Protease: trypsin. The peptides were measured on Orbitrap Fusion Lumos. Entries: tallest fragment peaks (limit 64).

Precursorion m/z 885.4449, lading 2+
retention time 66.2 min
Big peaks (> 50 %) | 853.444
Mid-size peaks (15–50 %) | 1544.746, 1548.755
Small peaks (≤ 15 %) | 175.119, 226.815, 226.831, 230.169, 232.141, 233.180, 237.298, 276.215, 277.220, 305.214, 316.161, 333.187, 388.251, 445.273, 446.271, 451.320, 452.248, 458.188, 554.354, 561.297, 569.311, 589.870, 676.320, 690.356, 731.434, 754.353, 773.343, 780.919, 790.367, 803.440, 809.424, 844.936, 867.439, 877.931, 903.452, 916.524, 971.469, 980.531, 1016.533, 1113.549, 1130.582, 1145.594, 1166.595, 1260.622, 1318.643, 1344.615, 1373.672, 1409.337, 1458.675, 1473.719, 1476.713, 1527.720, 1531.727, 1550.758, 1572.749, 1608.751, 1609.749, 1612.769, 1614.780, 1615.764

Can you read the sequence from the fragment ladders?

A neutral mass of 1768.875 Da follows from the precursor at m/z 885.4449 with charge 2+.

y series read C-terminus first; origin at water plus a proton (19.018):
y1 175.119: +156.101 = R
y2 232.141: +57.022 = G
y3 333.187: +101.046 = T
y4 446.271: +113.084 = L/I
y5 561.297: +115.026 = D
y6 676.320: +115.023 = D
y7 790.367: +114.047 = N
y8 903.452: +113.085 = L/I
y9 1016.533: +113.081 = L/I
y10 1130.582: +114.049 = N
y12 1318.643: +188.061 = a gap, perhaps G + M, or S + T
What is left from the last y ion to MH+: 451.24 = M(+15.99) with the terminal +304.21

Reading from the N-terminal end, the b series starts at a proton (1.007):
b1 452.248: +451.241 = M(+15.99) with the terminal +304.21
b? 754.353: +302.105 = a gap (residues unknown)
b? 867.439: +113.086 = L/I

Result: [TMTpro]-M[Oxidation]{188.061}NLLNDDLTGR, incomplete where a mass is shown. Leu and Ile weigh the same, so both are written L.

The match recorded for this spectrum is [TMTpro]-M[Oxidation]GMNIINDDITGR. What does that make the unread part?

The gap of 188.061 is GM, calculated 188.062.
Whole peptide: calculated 1768.877 Da, measured 1768.875.

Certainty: very strong, 99%
Peak identities:
* 175.12 = y1
* 232.14 = y2
* 305.21 = cleaved tag
* 316.16 = y3-NH3
* 333.19 = y3
* 445.27 = b2-CH4SO
* 446.27 = y4
* 452.25 = b1
* 458.19 = INDD internal
* 561.30 = y5
* 676.32 = y6
* 690.36 = b4-CH4SO
* 754.35 = b4
* 773.34 = y7-NH3
* 790.37 = y7
* 803.44 = b5-CH4SO
* 853.44 = parent-CH4SO++
* 867.44 = b5
* 903.45 = y8
* 916.52 = b6-CH4SO
* 1016.53 = y9
* 1113.55 = y10-NH3
* 1130.58 = y10
* 1145.59 = b8-CH4SO
* 1260.62 = b9-CH4SO
* 1318.64 = y12